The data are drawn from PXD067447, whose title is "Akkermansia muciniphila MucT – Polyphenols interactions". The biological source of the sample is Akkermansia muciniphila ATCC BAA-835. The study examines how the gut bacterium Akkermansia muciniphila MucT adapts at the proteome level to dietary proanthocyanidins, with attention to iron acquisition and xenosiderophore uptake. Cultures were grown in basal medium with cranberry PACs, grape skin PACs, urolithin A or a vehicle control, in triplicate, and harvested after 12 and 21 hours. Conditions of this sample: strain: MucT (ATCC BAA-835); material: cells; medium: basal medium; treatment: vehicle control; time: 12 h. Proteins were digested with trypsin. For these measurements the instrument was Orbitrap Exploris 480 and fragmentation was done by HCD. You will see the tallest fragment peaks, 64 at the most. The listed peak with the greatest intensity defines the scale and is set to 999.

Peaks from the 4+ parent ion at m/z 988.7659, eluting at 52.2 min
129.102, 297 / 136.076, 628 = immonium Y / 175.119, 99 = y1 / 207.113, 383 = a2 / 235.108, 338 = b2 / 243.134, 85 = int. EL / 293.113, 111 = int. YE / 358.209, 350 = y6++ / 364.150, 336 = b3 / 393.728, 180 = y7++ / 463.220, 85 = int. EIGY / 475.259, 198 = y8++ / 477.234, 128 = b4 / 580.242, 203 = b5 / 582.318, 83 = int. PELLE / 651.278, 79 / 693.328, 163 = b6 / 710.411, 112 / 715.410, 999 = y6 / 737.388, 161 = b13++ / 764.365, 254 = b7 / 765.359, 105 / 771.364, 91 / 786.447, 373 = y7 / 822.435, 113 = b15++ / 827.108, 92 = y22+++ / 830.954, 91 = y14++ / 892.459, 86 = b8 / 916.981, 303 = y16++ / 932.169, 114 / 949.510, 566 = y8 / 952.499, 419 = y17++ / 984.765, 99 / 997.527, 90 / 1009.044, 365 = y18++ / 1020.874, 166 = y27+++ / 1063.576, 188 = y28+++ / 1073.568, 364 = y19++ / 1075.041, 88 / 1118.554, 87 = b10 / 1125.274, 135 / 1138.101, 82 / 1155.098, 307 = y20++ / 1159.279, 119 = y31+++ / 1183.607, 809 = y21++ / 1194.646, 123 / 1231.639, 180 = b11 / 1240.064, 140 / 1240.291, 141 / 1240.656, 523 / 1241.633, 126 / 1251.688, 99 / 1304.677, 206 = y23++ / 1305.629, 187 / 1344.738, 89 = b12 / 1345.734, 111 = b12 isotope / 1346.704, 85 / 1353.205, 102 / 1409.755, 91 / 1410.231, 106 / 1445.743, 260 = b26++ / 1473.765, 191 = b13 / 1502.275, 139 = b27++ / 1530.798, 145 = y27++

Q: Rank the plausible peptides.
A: AYELCLAKPELLEIGYEIAGDRIEEAIYAPSKVER (confidence 99%)

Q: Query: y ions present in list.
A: y1, y6, y7, y8, y14, y16, y17, y18, y19, y20, y21, y22, y23, y27, y28 and y31.

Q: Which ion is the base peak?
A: The peak at m/z 715.410 is y6: the last 6 residues (PSKVER), charge 1+.